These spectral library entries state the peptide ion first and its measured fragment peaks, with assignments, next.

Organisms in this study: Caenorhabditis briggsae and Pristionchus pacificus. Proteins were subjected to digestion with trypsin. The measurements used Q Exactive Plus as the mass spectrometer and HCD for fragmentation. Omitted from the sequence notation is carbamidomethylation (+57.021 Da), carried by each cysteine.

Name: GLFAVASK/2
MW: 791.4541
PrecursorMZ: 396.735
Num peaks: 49
67.514 4
67.518 6
69.148 1
69.152 2
72.082 9 immonium V
84.045 1
84.082 3 immonium K-NH3
86.097 41 immonium L/I
96.468 2
120.072 2
120.081 60 immonium F
120.090 2
129.103 6 y1-H2O
130.087 2 y1-NH3
136.076 10
143.118 100 a2
147.113 7 y1
159.076 2 internal AS
171.113 30 b2
175.119 1
177.103 2
185.165 8
191.118 7 internal FA-CO
210.110 49
213.160 3
216.135 2 y2-H2O
219.113 11 internal FA
233.165 2
234.145 13 y2
242.150 1 internal AVA
249.159 4
270.181 1
273.160 3
287.171 1 y3-H2O
305.182 14 y3
310.177 1
311.681 14 y6²⁺
318.182 11 b3
377.182 2
387.728 2 precursor-H2O²⁺
389.217 3 b4
404.250 15 y4
475.288 24 y5
476.297 4
480.284 1
519.299 4
579.352 4
622.356 43 y6
632.380 2
Conf.: 99%

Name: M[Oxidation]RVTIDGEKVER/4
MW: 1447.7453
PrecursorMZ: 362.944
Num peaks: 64
102.055 7 immonium E
110.072 5
114.092 4
120.081 11
129.102 34
130.086 5
136.076 15
143.118 5
145.061 4 internal DG-CO
147.113 11
155.118 6
156.113 14
159.091 4
159.113 12
173.056 5 internal DG
173.129 6 internal VT-CO
175.119 22 y1
187.071 4 internal GE
187.108 8
187.145 10
188.112 9
201.123 4 internal VT
206.636 10
208.095 4
210.026 5
238.636 6
243.628 5 b4-H2O²⁺
251.047 25
252.634 8 b4²⁺
254.173 4
257.653 6 y4-NH3²⁺
262.138 6
266.166 14 y4²⁺
271.176 5
286.176 7
302.985 4
304.160 11 y2
321.683 8 y5-H2O²⁺
331.657 5
339.215 8 b3-CH4SO
344.995 5
354.671 6
355.696 14
359.198 60 y6²⁺
375.224 9
403.230 29 y3
404.228 5
407.706 9 y7-H2O²⁺
408.200 12 y7-NH3²⁺
416.712 100 y7²⁺
422.253 6
437.904 7
440.263 13 b4-CH4SO
452.912 5
460.234 4
464.249 4 y8-H2O²⁺
473.254 24 y8²⁺
486.251 13 b4-H2O
504.260 37 b4
531.326 21 y4
538.289 14
625.319 29
717.388 6 y6
832.421 10 y7
Conf.: 99%

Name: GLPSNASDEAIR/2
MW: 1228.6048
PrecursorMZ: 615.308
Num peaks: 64
86.097 7 immonium L/I
96.469 2
101.072 2
102.056 3 immonium E
110.072 7
120.081 6
129.103 5
136.076 20
143.118 17 a2
147.113 3
156.077 3
157.097 5 internal PS-CO
171.077 1
171.113 5 b2
175.119 6 y1
178.053 1
185.092 12 internal PS
200.140 2
202.084 2 internal SN
204.134 2
210.025 2
215.067 2
216.098 1
259.094 1
265.118 14
281.125 2 internal PSN-H2O
293.113 13
299.137 4 internal PSN
301.128 2
359.119 2
359.241 2 y3
370.173 5 internal PSNA
403.688 2
404.188 3
422.157 2
441.246 1
465.246 1
472.733 3
488.283 4 y4
512.737 2
521.253 8 y10-H2O²⁺
521.747 11 y10-NH3²⁺
522.242 4
530.257 100 y10²⁺
544.237 2
603.309 2 y5
606.289 2
606.799 2 precursor-NH3²⁺
627.322 4
659.344 3
690.342 15 y6
761.379 9 y7
806.370 8
807.372 9
875.423 13 y8
917.396 2
918.395 2
935.404 3
936.411 4
944.448 3 y9-H2O
962.455 13 y9
972.430 2
1059.505 12 y10
1065.454 2
Conf.: 99%